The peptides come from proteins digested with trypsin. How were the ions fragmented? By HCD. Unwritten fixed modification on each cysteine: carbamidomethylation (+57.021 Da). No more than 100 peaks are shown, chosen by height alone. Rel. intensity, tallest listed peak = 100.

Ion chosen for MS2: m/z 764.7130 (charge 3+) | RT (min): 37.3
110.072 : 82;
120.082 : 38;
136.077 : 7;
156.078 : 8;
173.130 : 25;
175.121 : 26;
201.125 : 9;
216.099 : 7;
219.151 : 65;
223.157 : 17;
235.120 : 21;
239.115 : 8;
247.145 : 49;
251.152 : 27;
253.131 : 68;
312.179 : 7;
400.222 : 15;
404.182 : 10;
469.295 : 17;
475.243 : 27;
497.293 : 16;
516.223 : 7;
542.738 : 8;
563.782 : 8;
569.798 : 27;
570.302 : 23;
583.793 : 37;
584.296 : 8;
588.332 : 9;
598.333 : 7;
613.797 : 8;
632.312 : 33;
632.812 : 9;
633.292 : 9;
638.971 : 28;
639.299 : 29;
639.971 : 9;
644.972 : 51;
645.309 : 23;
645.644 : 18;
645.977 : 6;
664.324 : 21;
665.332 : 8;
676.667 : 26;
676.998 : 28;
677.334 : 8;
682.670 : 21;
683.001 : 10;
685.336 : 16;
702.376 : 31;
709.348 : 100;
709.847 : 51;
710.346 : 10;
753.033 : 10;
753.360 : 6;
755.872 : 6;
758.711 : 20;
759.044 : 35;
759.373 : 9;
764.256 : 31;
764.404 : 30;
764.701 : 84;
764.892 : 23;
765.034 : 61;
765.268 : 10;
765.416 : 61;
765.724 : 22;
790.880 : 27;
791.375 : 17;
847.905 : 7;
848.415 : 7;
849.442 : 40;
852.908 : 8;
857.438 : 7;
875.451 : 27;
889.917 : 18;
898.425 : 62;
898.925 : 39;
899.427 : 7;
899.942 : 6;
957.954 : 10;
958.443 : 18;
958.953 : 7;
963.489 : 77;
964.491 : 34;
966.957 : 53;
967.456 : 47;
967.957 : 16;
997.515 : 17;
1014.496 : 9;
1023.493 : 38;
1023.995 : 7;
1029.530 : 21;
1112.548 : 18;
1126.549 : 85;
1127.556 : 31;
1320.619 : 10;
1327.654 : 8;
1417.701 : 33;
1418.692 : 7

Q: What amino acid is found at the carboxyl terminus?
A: R, arginine.

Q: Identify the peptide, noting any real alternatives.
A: FVLHTNYPGHYNFNIYHR [firm]

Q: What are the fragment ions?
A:
* 175.121 = y_1 +R
* 312.179 = y_2 +H
* 475.243 = y_3 +Y
* 588.332 = y_4 +I
* 702.376 = y_5 +N
* 849.442 = y_6 +F
* 963.489 = y_7 +N
* 1126.549 = y_8 +Y
* 563.782 = y_8++
* 632.312 = y_9++ +H
* 1320.619 = y_10 +G
* 1417.701 = y_11 +P
* 709.348 = y_11++
* 790.880 = y_12++ +Y
* 847.905 = y_13++ +N
* 898.425 = y_14++ +T
* 966.957 = y_15++ +H
* 644.972 = y_15+++
* 1023.493 = y_16++ +L
* 682.670 = y_16+++
* 247.145 = b_2 +FV
* 497.293 = b_4 +LH
* 598.333 = b_5 +T
* 875.451 = b_7 +NY
* 1029.530 = b_9 +PG
* 583.793 = b_10++ +H
* 852.908 = b_14++
* 685.336 = y_5-NH3
* 889.917 = y_14-NH3++
* 957.954 = y_15-H2O++
* 958.443 = y_15-NH3++
* 1014.496 = y_16-H2O++
* 857.438 = b_7-H2O
* 219.151 = a_2
* 469.295 = a_4
* 758.711 = precursor-H2O+++
* 759.044 = precursor-NH3+++
* 216.099 = int. TN
* 223.157 = int. LH-CO
* 239.115 = int. HT
* 251.152 = int. LH
* 516.223 = int. HTNY
* 110.072 = immonium H
* 120.082 = immonium F
* 136.077 = immonium Y
* 584.296 = b_10++ M+1
* 632.812 = y_9++ M+1
* 645.309 = y_15+++ M+1
* 645.644 = y_15+++ M+2
* 645.977 = y_15+++ M+3
* 683.001 = y_16+++ M+1
* 709.847 = y_11++ M+1
* 710.346 = y_11++ M+2
* 759.373 = precursor-NH3+++ M+1
* 791.375 = y_12++ M+1
* 898.925 = y_14++ M+1
* 899.427 = y_14++ M+2
* 958.953 = y_15-NH3++ M+1
* 964.491 = y_7 M+1
* 967.456 = y_15++ M+1
* 967.957 = y_15++ M+2
* 1023.995 = y_16++ M+1
* 1127.556 = y_8 M+1
* 1418.692 = y_11 M+1